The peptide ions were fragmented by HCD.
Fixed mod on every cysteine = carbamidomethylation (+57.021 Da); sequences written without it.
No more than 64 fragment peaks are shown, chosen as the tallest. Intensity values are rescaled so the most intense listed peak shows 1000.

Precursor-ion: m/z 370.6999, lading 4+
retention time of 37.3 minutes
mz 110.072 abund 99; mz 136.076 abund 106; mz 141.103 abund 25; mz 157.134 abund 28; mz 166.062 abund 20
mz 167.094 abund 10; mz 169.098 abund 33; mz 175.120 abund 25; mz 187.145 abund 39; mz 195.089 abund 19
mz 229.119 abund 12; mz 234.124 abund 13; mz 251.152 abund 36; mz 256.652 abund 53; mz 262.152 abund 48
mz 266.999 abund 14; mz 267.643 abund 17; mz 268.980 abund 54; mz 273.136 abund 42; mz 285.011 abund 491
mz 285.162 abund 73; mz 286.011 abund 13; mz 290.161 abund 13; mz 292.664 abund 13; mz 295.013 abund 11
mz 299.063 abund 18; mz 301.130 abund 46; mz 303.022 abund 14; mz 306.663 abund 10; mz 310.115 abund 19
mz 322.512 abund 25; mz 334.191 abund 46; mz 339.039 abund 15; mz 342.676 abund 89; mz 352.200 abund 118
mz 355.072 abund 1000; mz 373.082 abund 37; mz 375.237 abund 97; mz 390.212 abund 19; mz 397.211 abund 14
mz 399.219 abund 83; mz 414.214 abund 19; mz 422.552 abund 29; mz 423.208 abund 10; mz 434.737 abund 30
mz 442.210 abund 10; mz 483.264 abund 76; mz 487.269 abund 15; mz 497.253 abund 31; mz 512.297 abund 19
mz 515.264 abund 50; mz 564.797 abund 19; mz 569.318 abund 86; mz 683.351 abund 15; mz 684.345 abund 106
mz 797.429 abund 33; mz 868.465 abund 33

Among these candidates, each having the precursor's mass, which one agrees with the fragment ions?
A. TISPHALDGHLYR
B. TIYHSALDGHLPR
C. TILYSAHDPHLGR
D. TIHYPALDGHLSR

Candidate D, TIHYPALDGHLSR. b and y ions with a match: 4 for A, 5 for B, 2 for C and 22 for D.

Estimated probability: 99%
Ion assignments: 175.120 y1, 262.152 y2, 375.237 y3, 512.297 y4, 256.652 y4++, 569.318 y5, 285.162 y5++, 684.345 y6, 342.676 y6++, 797.429 y7, 399.219 y7++, 868.465 y8, 434.737 y8++, 290.161 y8+++, 483.264 y9++, 322.512 y9+++, 564.797 y10++, 422.552 y11+++, 352.200 b3, 515.264 b4, 306.663 b5++, 683.351 b6, 390.212 y7-H2O++, 334.191 b3-H2O, 497.253 b4-H2O, 187.145 a2, 487.269 a4, 141.103 int. PA-CO, 167.094 int. GH-CO, 169.098 int. PA, 195.089 int. GH, 229.119 int. LD, 251.152 int. IH, 273.136 int. HY-CO, 301.130 int. HY, 310.115 int. DGH, 397.211 int. PALD, 414.214 int. IHY, 110.072 imm(H), 136.076 imm(Y)